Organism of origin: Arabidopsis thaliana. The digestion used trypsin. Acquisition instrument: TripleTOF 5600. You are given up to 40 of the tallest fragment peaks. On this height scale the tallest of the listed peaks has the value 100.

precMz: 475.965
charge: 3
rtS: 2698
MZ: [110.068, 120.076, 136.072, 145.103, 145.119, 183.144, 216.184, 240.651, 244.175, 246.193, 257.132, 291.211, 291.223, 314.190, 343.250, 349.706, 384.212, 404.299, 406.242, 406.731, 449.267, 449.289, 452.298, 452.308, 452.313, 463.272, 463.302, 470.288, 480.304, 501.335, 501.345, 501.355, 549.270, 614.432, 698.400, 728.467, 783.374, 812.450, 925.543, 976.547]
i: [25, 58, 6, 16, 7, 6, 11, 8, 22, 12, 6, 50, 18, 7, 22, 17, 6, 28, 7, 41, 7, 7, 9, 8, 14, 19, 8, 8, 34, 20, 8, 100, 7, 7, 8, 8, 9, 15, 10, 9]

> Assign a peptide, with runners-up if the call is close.
[iTRAQ4plex]-VVHFANLPIK[iTRAQ4plex] [confident]

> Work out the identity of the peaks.
- 501.355: y_3
- 291.211: y_1
- 406.731: b_6++
- 480.304: b_3
- 404.299: y_2
- 343.250: b_2
- 244.175: b_1
- 463.272: b_7++
- 349.706: b_5++
- 812.450: b_6
- 216.184: a_1
- 925.543: b_7
- 698.400: b_5
- 470.288: p-NH3+++
- 728.467: y_5
- 452.308: a_3
- 314.190: b_4++
- 614.432: y_4

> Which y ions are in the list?
y1, y2, y3, y4 and y5.

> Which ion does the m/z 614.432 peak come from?
The peak at m/z 614.432 is y_4: the last 4 residues (LPIK), charge 1+.

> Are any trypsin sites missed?
No.